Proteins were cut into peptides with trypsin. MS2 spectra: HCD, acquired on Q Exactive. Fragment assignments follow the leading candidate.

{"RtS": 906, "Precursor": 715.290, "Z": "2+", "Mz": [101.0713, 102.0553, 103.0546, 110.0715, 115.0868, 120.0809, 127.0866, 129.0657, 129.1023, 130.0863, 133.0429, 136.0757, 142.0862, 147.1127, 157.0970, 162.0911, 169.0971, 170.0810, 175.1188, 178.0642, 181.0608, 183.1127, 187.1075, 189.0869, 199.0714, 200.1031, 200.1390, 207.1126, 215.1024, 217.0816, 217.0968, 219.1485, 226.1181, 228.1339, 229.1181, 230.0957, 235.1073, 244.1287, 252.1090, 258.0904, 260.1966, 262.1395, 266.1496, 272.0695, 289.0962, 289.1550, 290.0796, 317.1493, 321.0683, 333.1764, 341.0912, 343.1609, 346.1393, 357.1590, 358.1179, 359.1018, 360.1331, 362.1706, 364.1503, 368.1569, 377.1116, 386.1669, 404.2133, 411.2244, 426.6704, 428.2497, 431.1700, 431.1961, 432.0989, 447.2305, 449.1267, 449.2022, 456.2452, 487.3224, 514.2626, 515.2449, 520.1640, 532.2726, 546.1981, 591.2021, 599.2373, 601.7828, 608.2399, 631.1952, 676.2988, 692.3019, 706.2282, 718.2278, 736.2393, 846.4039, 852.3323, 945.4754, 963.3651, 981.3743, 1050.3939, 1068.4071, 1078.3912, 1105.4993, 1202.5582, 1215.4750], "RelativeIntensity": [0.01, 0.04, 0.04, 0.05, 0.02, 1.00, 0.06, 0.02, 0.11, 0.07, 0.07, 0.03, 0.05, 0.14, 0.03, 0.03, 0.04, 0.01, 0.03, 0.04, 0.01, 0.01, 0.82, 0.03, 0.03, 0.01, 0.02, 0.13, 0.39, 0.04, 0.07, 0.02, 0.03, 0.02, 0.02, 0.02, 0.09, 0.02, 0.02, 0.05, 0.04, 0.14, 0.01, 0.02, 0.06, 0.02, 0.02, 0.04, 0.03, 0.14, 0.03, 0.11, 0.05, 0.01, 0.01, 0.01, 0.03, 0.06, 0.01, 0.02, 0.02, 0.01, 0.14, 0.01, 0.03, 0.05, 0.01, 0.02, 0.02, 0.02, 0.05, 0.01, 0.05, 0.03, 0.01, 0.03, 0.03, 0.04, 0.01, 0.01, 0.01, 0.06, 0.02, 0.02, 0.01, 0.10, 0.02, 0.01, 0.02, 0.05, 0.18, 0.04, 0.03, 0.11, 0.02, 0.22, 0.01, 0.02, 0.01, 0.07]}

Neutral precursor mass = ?
A neutral mass of 1428.565 Da follows from (m/z − 1.00728) × 2.

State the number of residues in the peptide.
12 amino acid residues.

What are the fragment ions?
147.1127  y_1 +K
262.1395  y_2 +D
333.1764  y_3 +A
404.2133  y_4 +A
532.2726  y_5 +Q
692.3019  y_6 +C[+57.0215]
852.3323  y_7 +C[+57.0215]
426.6704  y_7(2+)
981.3743  y_8 +E
1068.4071  y_9 +S
1215.4750  y_10 +F
608.2399  y_10(2+)
215.1024  b_2 +DV
362.1706  b_3 +F
449.2022  b_4 +S
129.1023  y_1-H2O
130.0863  y_1-NH3
244.1287  y_2-H2O
514.2626  y_5-H2O
515.2449  y_5-NH3
963.3651  y_8-H2O
1050.3939  y_9-H2O
599.2373  y_10-H2O(2+)
431.1961  b_4-H2O
187.1075  a_2
189.0869  internal SE-CO
199.0714  internal SE-H2O
200.1031  internal QA
207.1126  internal FS-CO
217.0816  internal SE
217.0968  internal FS-H2O
235.1073  internal FS
272.0695  internal EC[+57.0215]-H2O
289.0962  internal C[+57.0215]Q
290.0796  internal EC[+57.0215]
321.0683  internal C[+57.0215]C[+57.0215]
346.1393  internal FSE-H2O
359.1018  internal SEC[+57.0215]-H2O
360.1331  internal C[+57.0215]QA
364.1503  internal FSE
377.1116  internal SEC[+57.0215]
386.1669  internal QAAD
431.1700  internal C[+57.0215]QAA
449.1267  internal C[+57.0215]C[+57.0215]Q
520.1640  internal C[+57.0215]C[+57.0215]QA
101.0713  immonium Q
102.0553  immonium E
120.0809  immonium F
133.0429  immonium C(cam)

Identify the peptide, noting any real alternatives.
DVFSEC[+57.0215]C[+57.0215]QAADK
Confidence: near certain

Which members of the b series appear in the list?
b2, b3 and b4.

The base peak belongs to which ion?
At m/z 120.0809: immonium F, corresponding to the immonium ion of phenylalanine.

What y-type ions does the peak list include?
y1, y2, y3, y4, y5, y6, y7, y8, y9 and y10.

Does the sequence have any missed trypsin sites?
The peptide contains none.